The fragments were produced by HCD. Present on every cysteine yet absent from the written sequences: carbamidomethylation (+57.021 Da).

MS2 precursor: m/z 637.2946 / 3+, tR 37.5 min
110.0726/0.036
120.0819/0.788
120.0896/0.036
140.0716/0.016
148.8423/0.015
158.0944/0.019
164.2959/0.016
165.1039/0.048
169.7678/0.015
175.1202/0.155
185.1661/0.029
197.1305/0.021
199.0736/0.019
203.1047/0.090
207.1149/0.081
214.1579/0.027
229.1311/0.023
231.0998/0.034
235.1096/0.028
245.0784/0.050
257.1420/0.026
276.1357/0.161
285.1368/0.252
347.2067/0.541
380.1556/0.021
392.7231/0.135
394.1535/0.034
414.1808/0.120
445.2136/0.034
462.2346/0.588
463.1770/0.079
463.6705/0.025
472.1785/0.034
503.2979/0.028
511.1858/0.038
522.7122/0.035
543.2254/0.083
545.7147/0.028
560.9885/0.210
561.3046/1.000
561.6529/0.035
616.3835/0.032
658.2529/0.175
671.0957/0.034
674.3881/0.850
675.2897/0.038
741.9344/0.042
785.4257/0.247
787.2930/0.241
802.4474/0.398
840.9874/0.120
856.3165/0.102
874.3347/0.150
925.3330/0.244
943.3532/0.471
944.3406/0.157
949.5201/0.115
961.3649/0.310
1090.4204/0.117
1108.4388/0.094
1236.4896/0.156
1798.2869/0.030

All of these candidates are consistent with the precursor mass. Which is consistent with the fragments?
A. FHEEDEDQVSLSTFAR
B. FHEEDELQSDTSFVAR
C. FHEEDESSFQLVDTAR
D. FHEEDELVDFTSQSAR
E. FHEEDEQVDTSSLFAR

C.

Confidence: 98%
Marked peaks: 110.0726 = immonium H, 120.0819 = immonium F, 158.0944 = y1-NH3, 165.1039 = y3-H2O²⁺, 175.1202 = y1, 207.1149 = SF-CO internal, 229.1311 = y2-NH3, 235.1096 = SF internal, 245.0784 = ED internal, 257.1420 = a2, 276.1357 = FQ internal, 285.1368 = b2, 347.2067 = y3, 392.7231 = y7-H2O²⁺, 394.1535 = b6²⁺, 414.1808 = b3, 462.2346 = y4, 472.1785 = b8-H2O²⁺, 511.1858 = HEED internal, 543.2254 = b4, 545.7147 = b9-H2O²⁺, 561.3046 = y5, 658.2529 = b5, 674.3881 = y6, 675.2897 = b11²⁺, 785.4257 = y7-NH3, 787.2930 = b6, 802.4474 = y7, 856.3165 = b7-H2O, 874.3347 = b7, 943.3532 = b8-H2O, 949.5201 = y8, 961.3649 = b8, 1090.4204 = b9-H2O, 1108.4388 = b9, 1236.4896 = b10